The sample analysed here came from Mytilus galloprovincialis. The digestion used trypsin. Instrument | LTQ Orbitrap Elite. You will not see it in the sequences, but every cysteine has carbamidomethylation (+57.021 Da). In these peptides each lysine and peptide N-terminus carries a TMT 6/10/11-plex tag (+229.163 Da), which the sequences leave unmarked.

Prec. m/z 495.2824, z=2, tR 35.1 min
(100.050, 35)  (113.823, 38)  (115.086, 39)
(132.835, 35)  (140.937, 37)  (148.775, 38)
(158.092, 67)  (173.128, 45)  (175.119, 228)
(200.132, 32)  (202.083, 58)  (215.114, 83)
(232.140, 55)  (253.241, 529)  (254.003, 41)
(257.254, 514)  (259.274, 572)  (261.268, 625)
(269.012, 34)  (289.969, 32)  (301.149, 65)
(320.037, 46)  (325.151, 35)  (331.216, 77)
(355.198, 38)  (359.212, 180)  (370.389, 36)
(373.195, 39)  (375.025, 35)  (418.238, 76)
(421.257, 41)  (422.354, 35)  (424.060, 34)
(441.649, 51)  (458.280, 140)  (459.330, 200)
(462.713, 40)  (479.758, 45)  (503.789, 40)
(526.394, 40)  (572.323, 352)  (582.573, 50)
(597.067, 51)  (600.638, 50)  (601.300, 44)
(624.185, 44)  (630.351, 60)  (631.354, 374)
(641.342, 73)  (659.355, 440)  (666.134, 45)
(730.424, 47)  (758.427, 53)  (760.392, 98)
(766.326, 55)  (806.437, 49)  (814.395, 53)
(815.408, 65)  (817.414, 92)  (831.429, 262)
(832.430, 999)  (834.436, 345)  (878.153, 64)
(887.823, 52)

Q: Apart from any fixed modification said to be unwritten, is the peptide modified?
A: Nope.

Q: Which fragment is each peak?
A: y1 = 175.119; y2 = 232.140; y4 = 418.238; y6 = 631.354; b1 = 359.212; b2 = 458.280; b3 = 572.323; b4 = 659.355; b5 = 758.427; y1-17 = 158.092; y2-17 = 215.114; b4-18 = 641.342; a1 = 331.216; a5 = 730.424; int(VNS) = 301.149

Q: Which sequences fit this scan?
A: EVNSVGR
Probability: 0.99

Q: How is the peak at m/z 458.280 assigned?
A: Ion: b2. m/z: 458.280. Corresponds to the first 2 residues (EV), charge 1+.